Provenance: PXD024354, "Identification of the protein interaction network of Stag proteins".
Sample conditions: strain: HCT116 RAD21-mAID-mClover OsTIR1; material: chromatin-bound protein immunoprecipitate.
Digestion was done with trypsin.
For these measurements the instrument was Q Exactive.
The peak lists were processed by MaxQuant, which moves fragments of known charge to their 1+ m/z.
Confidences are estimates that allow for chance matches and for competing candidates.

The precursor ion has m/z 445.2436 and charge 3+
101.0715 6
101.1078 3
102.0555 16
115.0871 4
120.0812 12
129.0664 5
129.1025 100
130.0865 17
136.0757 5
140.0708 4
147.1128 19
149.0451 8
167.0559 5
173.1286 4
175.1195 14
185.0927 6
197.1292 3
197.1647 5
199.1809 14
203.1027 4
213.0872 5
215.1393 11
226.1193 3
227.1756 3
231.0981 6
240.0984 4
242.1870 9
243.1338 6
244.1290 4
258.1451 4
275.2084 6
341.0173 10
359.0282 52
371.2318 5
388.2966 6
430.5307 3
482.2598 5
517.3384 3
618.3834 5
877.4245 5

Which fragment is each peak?
101.07 is imm Q; 101.11 is a1+; 102.06 is imm E; 129.10 is y1-H2O+; 130.09 is y1-NH3+; 147.11 is y1+; 242.19 is b2+; 275.21 is y2+; 371.23 is b3+; 388.30 is y3+; 482.26 is b4-NH3+; 517.34 is y4+; 618.38 is y5+

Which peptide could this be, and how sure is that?
1. KLEQCNTELKK, high, 99%